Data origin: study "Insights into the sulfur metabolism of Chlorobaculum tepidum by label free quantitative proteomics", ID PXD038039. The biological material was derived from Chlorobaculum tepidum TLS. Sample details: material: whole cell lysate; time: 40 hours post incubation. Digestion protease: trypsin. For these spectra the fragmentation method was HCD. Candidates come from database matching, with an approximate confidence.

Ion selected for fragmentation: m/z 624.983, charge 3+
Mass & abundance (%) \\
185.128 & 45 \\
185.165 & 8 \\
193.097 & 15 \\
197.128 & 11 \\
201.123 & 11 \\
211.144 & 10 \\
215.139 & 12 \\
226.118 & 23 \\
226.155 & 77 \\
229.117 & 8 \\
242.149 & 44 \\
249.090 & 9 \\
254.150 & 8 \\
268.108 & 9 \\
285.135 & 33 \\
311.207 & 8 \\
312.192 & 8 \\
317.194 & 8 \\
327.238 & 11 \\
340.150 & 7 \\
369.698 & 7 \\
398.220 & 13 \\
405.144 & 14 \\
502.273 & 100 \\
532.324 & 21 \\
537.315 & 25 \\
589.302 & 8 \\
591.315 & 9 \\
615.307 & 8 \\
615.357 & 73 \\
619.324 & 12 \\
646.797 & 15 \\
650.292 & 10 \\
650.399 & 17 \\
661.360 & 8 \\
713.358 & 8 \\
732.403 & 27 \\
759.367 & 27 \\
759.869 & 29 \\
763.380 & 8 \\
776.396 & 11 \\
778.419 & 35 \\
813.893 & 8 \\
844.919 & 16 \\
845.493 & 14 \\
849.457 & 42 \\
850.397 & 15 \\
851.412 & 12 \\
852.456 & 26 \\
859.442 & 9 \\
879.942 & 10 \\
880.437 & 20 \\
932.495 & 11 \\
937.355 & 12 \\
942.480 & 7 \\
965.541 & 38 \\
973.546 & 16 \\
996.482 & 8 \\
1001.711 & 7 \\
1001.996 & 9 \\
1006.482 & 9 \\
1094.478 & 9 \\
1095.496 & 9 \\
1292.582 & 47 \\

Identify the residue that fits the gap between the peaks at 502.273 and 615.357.
Peak-to-peak difference 113.084; matches leucine or isoleucine (L/I), residue mass 113.084.

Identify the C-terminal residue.
Arginine, symbol R.

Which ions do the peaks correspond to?
| m/z | ion |
|---|---|
| 317.194 | y3 |
| 502.273 | y5 |
| 615.357 | y6 |
| 778.419 | y7 |
| 849.457 | y8 |
| 996.482 | y9 |
| 591.315 | b5 |
| 776.396 | b7 |
| 1095.496 | b10 |
| 932.495 | y9-CH4SO |
| 759.367 | b7-NH3 |
| 859.442 | b8-H2O |
| 1006.482 | b9-H2O |
| 193.097 | a2 |

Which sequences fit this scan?
1. GYKLENATM(+15.99)AYLGQAAR (near certain)

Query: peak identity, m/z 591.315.
The ion at m/z 591.315 is b5, corresponding to the first 5 residues (GYKLE), charge 1+.